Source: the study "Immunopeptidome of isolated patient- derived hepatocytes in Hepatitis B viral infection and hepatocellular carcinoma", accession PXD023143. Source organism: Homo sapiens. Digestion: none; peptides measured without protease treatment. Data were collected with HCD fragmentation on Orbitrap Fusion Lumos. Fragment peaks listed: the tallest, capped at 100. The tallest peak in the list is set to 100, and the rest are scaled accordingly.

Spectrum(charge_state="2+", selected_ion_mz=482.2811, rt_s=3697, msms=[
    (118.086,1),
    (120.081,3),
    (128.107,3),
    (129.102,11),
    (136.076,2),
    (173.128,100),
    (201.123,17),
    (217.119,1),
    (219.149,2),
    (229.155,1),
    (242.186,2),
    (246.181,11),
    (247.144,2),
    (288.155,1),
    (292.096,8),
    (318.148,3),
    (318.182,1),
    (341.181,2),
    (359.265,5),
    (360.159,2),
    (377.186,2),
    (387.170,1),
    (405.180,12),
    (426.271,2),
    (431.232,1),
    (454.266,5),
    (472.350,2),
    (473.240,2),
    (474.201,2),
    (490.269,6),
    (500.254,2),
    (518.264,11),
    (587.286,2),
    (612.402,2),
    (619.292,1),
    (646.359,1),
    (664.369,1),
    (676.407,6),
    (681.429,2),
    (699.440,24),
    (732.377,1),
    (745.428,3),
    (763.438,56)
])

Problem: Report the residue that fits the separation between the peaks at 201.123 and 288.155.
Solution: Gap: 87.032 | Match: serine (S) | Residue mass: 87.032

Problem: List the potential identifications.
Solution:
- SISGM[Oxidation]LLKV | secure, 99%

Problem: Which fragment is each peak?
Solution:
ion	m/z
y1	118.086
a2	173.128
b2	201.123
y2-NH3	229.155
int LK	242.186
y2	246.181
b3	288.155
int SGM[Oxidation]	292.096
int GM[Oxidation]L	318.148
y3	359.265
int ISGM[Oxidation]	405.180
int GM[Oxidation]LL	431.232
y4	472.350
b5-H2O	474.201
b6-H2O	587.286
y6	676.407
y7-CH4SO	699.440
y7-H2O	745.428
y7	763.438

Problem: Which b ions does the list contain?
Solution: b2 and b3.

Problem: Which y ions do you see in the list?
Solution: y1, y2, y3, y4, y6 and y7.